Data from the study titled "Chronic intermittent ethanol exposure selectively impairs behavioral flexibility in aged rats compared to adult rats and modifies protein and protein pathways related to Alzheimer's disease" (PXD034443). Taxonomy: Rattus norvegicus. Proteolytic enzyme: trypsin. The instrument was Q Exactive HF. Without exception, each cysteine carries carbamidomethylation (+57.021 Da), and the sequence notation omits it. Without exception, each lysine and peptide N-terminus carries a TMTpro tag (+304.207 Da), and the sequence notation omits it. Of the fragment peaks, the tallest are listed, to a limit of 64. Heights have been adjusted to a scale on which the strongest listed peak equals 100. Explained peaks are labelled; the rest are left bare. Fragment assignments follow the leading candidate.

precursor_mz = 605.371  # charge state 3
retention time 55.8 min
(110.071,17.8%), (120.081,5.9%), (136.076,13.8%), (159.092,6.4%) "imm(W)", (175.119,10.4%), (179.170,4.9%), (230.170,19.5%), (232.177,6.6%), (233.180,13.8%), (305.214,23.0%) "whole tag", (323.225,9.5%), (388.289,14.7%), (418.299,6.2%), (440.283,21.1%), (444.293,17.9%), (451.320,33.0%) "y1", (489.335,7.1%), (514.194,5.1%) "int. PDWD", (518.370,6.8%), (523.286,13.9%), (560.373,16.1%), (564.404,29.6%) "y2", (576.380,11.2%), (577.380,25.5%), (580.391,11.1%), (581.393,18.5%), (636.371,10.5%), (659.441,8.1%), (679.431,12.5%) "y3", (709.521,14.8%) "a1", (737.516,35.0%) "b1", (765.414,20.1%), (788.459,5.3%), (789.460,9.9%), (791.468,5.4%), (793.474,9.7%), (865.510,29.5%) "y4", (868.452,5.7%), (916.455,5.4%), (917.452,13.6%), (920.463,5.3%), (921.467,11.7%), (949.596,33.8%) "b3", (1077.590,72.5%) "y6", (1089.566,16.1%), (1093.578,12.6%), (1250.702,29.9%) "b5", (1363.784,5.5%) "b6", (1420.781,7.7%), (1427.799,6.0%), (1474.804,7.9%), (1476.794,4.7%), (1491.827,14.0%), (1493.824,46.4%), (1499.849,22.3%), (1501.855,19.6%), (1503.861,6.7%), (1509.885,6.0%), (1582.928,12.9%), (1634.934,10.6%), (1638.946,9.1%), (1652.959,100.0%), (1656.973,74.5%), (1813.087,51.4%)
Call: KPDWDLK 99%
Explained intensity: 29%; Order taken from the database: P2-D3